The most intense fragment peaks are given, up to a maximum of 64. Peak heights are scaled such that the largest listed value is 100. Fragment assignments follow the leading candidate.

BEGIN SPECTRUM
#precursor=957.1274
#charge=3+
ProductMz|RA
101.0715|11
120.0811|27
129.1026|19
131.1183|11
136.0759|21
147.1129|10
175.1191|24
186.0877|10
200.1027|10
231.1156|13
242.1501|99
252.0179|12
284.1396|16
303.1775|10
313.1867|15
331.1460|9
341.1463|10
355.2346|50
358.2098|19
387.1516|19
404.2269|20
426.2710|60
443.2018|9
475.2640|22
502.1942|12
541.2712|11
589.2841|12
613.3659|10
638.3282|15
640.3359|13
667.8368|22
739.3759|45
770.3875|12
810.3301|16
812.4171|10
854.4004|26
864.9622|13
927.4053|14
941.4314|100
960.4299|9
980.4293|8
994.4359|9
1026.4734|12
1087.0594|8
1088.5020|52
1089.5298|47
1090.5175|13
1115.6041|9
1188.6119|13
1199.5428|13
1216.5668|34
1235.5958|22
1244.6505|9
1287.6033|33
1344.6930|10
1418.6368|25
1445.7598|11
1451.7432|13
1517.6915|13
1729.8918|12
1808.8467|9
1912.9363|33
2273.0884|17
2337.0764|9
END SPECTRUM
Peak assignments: 175.1191 [y(1)] | 303.1775 [y(2)] | 404.2269 [y(3)] | 475.2640 [y(4)] | 638.3282 [y(5)] | 739.3759 [y(6)] | 854.4004 [y(7)] | 941.4314 [y(8)] | 1088.5020 [y(9)] | 1216.5668 [y(10)] | 1287.6033 [y(11)] | 1418.6368 [y(12)] | 1517.6915 [y(13)] | 242.1501 [b(2)] | 355.2346 [b(3)] | 426.2710 [b(4)] | 812.4171 [b(8)] | 1451.7432 [b(14)] | 1199.5428 [y(10)-NH3] | 1235.5958 [b(12)-H2O] | 200.1027 [int AQ] | 231.1156 [int VM] | 313.1867 [int QIA] | 331.1460 [int MAQ] | 341.1463 [int PNE] | 387.1516 [int PSSD] | 101.0715 [Imm-Q] | 120.0811 [Imm-F] | 136.0759 [Imm-Y]
Match: IQIAPSSDPNETVVMAQFSDTYATQR (firm)
PTMs: none
Precursor mass error: +0.1 ppm
Bonds covered: 17 of 25
From protein: RNA-binding protein (Tb11.01.5680, Q382C8)
Position in protein: 73-98
Organism: Trypanosoma brucei

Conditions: The biological source of the sample is Trypanosoma brucei. The sample: material: cells; time: bloodstream form. Digested with trypsin. Acquisition was done on Q Exactive. The software merged each recognised isotope cluster into one peak at charge 1.